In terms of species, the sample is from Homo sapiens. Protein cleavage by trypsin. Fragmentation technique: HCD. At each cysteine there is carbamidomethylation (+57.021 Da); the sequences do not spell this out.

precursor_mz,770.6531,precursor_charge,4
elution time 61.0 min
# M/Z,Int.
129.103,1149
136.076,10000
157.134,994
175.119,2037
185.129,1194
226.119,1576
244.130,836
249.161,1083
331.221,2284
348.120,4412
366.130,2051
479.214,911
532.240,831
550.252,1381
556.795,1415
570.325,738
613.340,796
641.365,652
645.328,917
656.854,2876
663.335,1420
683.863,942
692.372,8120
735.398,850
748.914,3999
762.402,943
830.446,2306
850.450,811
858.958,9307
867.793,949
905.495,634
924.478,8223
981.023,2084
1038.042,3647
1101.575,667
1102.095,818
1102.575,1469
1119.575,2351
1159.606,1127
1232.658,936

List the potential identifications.
DSYLALVDKNIMGYIASLHELATTERR - 0.99

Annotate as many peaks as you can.
136.076 imm Y
157.134 internal LA-CO
175.119 y1
185.129 internal LA
244.130 internal DK
331.221 y2
348.120 b3-H2O
366.130 b3
479.214 b4
532.240 b5-H2O
550.252 b5
556.795 y9++
613.340 y10++
645.328 b6-H2O
656.854 y11++
663.335 b6
683.863 y12-NH3++
692.372 y12++
748.914 y13++
762.402 b7
830.446 y14++
850.450 y15-NH3++
858.958 y15++
905.495 y24+++
924.478 y16++
981.023 y17++
1038.042 y18++
1102.095 y19++
1119.575 b10
1159.606 y20++
1232.658 b11

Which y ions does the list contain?
y1, y2, y9, y10, y11, y12, y13, y14, y15, y16, y17, y18, y19, y20 and y24.

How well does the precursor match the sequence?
+0.8 ppm, based on a calculated m/z of 770.6525.